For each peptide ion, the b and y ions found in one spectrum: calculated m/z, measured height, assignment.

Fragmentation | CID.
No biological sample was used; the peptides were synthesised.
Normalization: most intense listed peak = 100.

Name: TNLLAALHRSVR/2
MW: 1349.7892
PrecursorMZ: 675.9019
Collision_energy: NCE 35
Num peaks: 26
216.098 13 b2
274.187 2 y2
329.182 18 b3
361.219 9 y3
384.235 2 y6²⁺
419.754 2 y7²⁺
442.266 4 b4
455.272 4 y8²⁺
511.815 7 y9²⁺
513.303 5 b5
517.320 4 y4
539.312 7 b10²⁺
568.357 11 y10²⁺
584.340 7 b6
588.846 3 b11²⁺
625.378 7 y11²⁺
654.379 100 y5
697.424 2 b7
767.464 5 y6
834.483 4 b8
838.501 4 y7
909.538 7 y8
990.584 7 b9
1022.622 4 y9
1077.616 4 b10
1176.685 22 b11

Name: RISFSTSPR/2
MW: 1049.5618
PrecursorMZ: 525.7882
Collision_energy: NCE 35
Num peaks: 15
175.119 24 y1
270.192 8 b2
272.172 20 y2
357.224 4 b3
359.204 12 y3
460.251 8 y4
504.293 44 b4
547.283 12 y5
591.325 12 b5
692.373 24 b6
694.352 16 y6
779.405 100 b7
781.384 52 y7
876.457 12 b8
894.468 76 y8

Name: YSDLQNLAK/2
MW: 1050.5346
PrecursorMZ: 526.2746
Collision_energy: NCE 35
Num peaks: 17
218.150 10 y2
223.142 25 y4²⁺
251.103 28 b2
331.234 5 y3
366.130 19 b3
401.227 2 y7²⁺
444.743 2 y8²⁺
445.277 26 y4
479.214 10 b4
573.336 42 y5
607.272 9 b5
686.420 25 y6
721.315 2 b6
801.446 100 y7
834.399 8 b7
888.479 37 y8
905.436 9 b8

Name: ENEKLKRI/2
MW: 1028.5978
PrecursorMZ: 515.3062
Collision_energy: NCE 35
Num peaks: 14
244.093 3 b2
288.203 18 y2
329.242 11 y5²⁺
373.135 4 b3
393.763 8 y6²⁺
416.298 20 y3
449.759 100 b7²⁺
450.785 38 y7²⁺
501.230 6 b4
529.382 17 y4
614.314 5 b5
657.477 12 y5
742.409 3 b6
786.520 6 y6

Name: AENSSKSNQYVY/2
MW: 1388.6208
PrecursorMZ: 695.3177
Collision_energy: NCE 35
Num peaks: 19
281.150 6 y2
315.130 1 b3
402.162 2 b4
444.213 4 y3
473.715 2 b9²⁺
489.194 3 b5
538.256 3 y9²⁺
555.247 36 b10²⁺
604.781 100 b11²⁺
617.289 10 b6
704.321 1 b7
773.346 1 y6
818.364 2 b8
901.441 2 y7
946.422 12 b9
988.473 2 y8
1075.505 1 y9
1109.486 16 b10
1208.554 3 b11

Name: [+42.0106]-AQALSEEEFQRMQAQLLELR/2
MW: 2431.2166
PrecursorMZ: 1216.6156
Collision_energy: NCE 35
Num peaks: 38
417.246 11 y3
426.235 17 b4
513.267 12 b5
530.330 17 y4
629.358 5 y10²⁺
642.309 3 b6
643.414 24 y5
666.315 8 b11²⁺
693.388 8 y11²⁺
731.835 3 b12²⁺
766.922 100 y12²⁺
771.352 25 b7
831.443 97 y13²⁺
842.509 48 y7
895.965 98 y14²⁺
900.395 7 b8
951.954 10 b16²⁺
960.486 12 y15²⁺
970.568 40 y8
1004.002 14 y16²⁺
1008.496 2 b17²⁺
1047.463 5 b9
1060.544 16 y17²⁺
1073.018 4 b18²⁺
1096.062 25 y18²⁺
1101.609 67 y9
1129.560 2 b19²⁺
1160.092 9 y19²⁺
1257.710 2 y10
1331.623 40 b11
1385.768 2 y11
1462.663 22 b12
1532.837 4 y12
1590.722 31 b13
1661.759 22 b14
1789.817 18 b15
1790.922 19 y14
1902.901 13 b16

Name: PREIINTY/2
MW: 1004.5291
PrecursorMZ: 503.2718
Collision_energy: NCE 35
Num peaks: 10
182.081 53 y1
254.161 6 b2
283.129 65 y2
362.211 18 b6²⁺
397.172 29 y3
412.735 88 b7²⁺
496.288 35 b4
609.372 100 b5
723.415 100 b6
824.462 88 b7

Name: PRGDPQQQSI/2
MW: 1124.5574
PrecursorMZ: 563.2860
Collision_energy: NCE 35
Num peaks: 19
219.134 14 y2
254.161 8 b2
311.183 2 b3
326.164 5 b6²⁺
347.193 10 y3
390.193 22 b7²⁺
426.210 93 b4
454.223 92 b8²⁺
475.251 16 y4
497.739 100 b9²⁺
523.262 5 b5
651.321 37 b6
700.362 63 y6
779.379 51 b7
815.389 1 y7
872.411 6 y8
907.438 29 b8
994.470 2 b9
1028.512 1 y9

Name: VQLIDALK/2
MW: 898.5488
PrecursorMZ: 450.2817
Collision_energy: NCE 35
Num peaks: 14
147.113 2 y1
228.134 35 b2
260.197 2 y2
280.176 1 y5²⁺
331.234 6 y3
336.718 1 y6²⁺
341.218 13 b3
400.747 7 y7²⁺
559.345 21 y5
569.329 3 b5
640.366 2 b6
672.429 100 y6
753.451 3 b7
800.488 3 y7

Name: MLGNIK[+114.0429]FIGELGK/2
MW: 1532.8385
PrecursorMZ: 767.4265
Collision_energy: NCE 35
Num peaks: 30
245.132 5 b2
302.153 3 b3
308.687 1 y6²⁺
317.218 26 y3
382.221 2 y7²⁺
386.213 1 b6²⁺
416.196 15 b4
446.261 10 y4
459.747 1 b7²⁺
503.282 85 y5
529.280 18 b5
559.832 19 y9²⁺
609.321 5 b10²⁺
616.366 46 y6
645.364 100 y11²⁺
665.863 4 b11²⁺
694.374 4 b12²⁺
701.906 51 y12²⁺
771.418 3 b6
918.487 14 b7
1005.573 92 y8
1031.571 40 b8
1088.592 7 b9
1118.657 20 y9
1217.635 13 b10
1232.700 6 y10
1289.721 24 y11
1330.719 17 b11
1387.740 9 b12
1402.805 1 y12